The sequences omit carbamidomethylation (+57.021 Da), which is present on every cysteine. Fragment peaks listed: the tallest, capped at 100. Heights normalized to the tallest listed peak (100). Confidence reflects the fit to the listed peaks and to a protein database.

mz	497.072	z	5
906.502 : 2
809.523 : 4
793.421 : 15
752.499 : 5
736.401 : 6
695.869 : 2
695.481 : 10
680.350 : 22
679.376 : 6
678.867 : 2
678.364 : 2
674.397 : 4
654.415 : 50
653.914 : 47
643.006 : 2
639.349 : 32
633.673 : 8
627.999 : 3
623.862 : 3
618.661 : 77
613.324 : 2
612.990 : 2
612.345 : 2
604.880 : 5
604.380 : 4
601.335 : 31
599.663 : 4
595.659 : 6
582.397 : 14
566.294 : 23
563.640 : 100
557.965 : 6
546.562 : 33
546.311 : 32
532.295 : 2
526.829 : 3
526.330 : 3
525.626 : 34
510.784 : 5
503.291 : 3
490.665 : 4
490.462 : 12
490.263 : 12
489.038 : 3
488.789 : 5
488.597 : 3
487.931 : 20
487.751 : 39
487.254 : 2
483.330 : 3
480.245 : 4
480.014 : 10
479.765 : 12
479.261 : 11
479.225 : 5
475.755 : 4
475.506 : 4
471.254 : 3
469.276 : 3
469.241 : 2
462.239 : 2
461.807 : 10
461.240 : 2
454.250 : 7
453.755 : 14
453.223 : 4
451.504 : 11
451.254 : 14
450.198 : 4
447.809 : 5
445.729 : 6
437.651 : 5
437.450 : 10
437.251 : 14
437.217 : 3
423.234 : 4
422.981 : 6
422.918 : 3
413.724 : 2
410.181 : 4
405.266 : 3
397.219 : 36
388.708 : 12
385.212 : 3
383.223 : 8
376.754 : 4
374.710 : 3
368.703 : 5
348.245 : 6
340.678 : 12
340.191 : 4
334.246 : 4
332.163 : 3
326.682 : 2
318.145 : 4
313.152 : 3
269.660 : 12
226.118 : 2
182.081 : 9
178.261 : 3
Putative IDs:
1. AHFPININIENQGKKVEIRNF - 90%
Mods: none
Theoretical neutral mass: 2480.3288 Da
Share of listed intensity explained: 30%
Bonds covered: 6 of 20
Precursor neutral mass: 2480.324 Da
Peaks accounted for:
- b6-NH3++, 332.163
- b6++, 340.678
- b7-NH3++, 388.708
- b7++, 397.219
- b8-NH3++, 445.729
- b4, 453.223
- y12+++, 487.931
- b9++, 510.784
- y13+++, 525.626
- y14+++, 563.640
- y15+++, 601.335
- y16+++, 639.349
- b6, 680.350

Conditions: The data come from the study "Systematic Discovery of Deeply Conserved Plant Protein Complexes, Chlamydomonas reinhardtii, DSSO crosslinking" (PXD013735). The sample was sourced from Chlamydomonas reinhardtii. Experimental condition: run type: fraction series; strain: UTEX 90; material: whole-cell native extract; treatment: DSSO crosslinking (0.5 mM, 1 hour); extract: size exclusion chromatography fraction of native extract; fraction: SEC fraction 16. Cleaved with chymotrypsin. Instrument: Orbitrap Fusion Lumos, CID.